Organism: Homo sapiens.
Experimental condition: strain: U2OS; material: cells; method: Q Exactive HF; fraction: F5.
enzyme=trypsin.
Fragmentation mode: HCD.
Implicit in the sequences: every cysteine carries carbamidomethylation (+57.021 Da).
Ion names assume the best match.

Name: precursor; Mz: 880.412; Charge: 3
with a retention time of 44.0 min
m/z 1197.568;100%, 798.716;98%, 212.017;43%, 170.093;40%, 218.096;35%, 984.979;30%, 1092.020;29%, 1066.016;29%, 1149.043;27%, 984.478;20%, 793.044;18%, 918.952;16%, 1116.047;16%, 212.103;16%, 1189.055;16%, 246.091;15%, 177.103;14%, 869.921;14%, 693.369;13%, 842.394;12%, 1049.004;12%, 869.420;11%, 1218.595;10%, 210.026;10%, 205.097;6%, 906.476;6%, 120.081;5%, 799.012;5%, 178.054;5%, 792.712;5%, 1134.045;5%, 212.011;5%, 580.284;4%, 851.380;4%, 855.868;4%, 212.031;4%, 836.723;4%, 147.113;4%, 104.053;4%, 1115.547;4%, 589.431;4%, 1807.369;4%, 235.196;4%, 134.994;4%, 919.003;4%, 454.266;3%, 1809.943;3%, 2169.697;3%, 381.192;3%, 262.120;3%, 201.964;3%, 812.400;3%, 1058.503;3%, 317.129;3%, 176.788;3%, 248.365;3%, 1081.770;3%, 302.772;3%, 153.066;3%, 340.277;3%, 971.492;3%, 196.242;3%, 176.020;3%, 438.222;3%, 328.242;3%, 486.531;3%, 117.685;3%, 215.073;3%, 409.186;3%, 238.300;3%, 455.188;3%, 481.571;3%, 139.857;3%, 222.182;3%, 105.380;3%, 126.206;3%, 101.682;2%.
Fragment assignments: y4+ (580.28); y5+ (693.37); y7+ (906.48); y13++ (812.40); y14++ (869.42); y15++ (918.95); y16++ (984.48); y18++ (1092.02); y19++ (1149.04); y20++ (1197.57); y20+++ (798.72); y21+++ (842.39); b2+ (246.09); y20-NH3++ (1189.06); a2+ (218.10); imm M (104.05); y14++ iso1 (869.92); y16++ iso1 (984.98)
What it could be: {"NMPNSQMVNIRDMSDNVLYQNR": "very likely, 90%"}
Modifications: none; Formula: C107H175N35O37S3; Matched intensity: 54%; Backbone bonds with an ion: 11 of 21; Source protein: Highly divergent homeobox (HDX, Q7Z353); Protein positions: 348-369; Species: Homo sapiens; Residues the ladder does not order: S5-Q6, I10-D15, N16-V17, Y19-R22